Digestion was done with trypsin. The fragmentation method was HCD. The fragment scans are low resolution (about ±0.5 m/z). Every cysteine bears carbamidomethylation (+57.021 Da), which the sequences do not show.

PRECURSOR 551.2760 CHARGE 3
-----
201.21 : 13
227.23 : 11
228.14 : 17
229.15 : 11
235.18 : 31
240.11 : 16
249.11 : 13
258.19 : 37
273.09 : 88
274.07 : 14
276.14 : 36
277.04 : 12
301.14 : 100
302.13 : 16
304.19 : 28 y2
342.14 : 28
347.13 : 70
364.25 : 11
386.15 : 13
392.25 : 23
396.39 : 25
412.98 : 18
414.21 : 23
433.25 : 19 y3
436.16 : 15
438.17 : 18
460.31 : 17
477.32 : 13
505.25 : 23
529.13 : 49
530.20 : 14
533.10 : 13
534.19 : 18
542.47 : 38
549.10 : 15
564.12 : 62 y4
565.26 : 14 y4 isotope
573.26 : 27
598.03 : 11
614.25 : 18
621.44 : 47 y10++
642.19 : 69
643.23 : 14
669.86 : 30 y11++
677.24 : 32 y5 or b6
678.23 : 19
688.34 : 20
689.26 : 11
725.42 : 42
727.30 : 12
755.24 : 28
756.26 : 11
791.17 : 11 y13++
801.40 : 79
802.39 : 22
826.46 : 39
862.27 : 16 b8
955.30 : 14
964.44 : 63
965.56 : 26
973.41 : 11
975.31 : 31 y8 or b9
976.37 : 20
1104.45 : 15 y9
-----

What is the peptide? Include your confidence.
AIEPHEGQLLMEER, probability 0.99

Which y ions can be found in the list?
y2, y3, y4, y9, y10, y11 and y13.

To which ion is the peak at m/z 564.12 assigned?
The ion y4 accounts for m/z 564.12: the last 4 residues (MEER), charge 1+.